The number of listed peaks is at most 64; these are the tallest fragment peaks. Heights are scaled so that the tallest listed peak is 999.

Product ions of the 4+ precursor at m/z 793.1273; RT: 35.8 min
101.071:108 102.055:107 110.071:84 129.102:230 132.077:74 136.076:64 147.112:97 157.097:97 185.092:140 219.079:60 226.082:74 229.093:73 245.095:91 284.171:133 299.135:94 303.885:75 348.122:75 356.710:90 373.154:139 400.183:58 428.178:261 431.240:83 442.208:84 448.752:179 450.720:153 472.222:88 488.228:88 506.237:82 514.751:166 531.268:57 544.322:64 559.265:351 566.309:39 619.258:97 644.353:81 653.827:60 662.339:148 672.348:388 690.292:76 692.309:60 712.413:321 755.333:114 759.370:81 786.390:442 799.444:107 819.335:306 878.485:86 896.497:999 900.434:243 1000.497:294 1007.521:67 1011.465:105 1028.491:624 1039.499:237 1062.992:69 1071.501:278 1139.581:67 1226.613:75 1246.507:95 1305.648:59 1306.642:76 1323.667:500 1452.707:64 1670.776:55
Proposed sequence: MREAALNNQPM[+15.9949]QVM[+15.9949]AEPSNEPSPALFHK
Chance of being right: 99%
Modified residues: oxidation on M11 and oxidation on M14; Molecular formula: C134H213N39O44S3; Precursor error: +0.3 ppm; Explained intensity: 91%; Bonds covered: 18 of 27; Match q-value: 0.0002; Source protein: Histone-lysine N-methyltransferase SMYD1 (SMYD1, Q8NB12); Taxon: Homo sapiens; Stretches of unproven order: M1-A4, P10-V13, M14-A15, N19-E20, P23-A24
Fragment ions: 896.497 [y8], 1028.491 [b9], 1323.667 [y12], 786.390 [b7], 672.348 [b6], 559.265 [b5], 712.413 [y6], 1000.497 [a9], 1071.501 [y19²⁺], 428.178 [internal EPSN], 900.434 [b8], 1039.499 [y19-CH4SO²⁺], 129.102 [y1-H2O], 448.752 [y8²⁺], 514.751 [b9²⁺], 450.720 [b8²⁺], 662.339 [y12²⁺], 185.092 [internal PS], 373.154 [internal QPM[+15.9949]], 284.171 [y2], 101.071 [Imm-Q], 102.055 [Imm-E], 799.444 [y7], 1011.465 [b9-NH3], 147.112 [y1], 157.097 [internal PS-CO], 619.258 [internal PM[+15.9949]QVM[+15.9949]], 299.135 [internal PSN], 245.095 [internal PM[+15.9949]], 356.710 [y6²⁺], 472.222 [internal PM[+15.9949]QV], 488.228 [b4], 878.485 [y8-H2O], 442.208 [b8-NH3²⁺], 110.071 [Imm-H], 431.240 [y3], 506.237 [b9-NH3²⁺], 644.353 [a6], 690.292 [internal PM[+15.9949]QVM[+15.9949]A], 1306.642 [y12-NH3], 1226.613 [y11], 348.122 [internal M[+15.9949]AE], 229.093 [internal NN], 1062.992 [y19-NH3²⁺], 1007.521 [y9-H2O], 1139.581 [y10], 1452.707 [y13], 544.322 [y4], 692.309 [b12-NH3²⁺], 219.079 [internal M[+15.9949]A], 653.827 [y12-NH3²⁺], 1305.648 [y12-H2O], 531.268 [a5], 1670.776 [y15], 566.309 [internal PALFH]

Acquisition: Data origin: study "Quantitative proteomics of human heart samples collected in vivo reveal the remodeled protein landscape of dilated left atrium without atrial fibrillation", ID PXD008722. Material from Homo sapiens was analysed. Sample details: material: right atrium biopsy; clinical group: mitral valve regurgitation; fraction: 1. Protease for the digest: trypsin. Instrument: Q Exactive; fragmentation: HCD.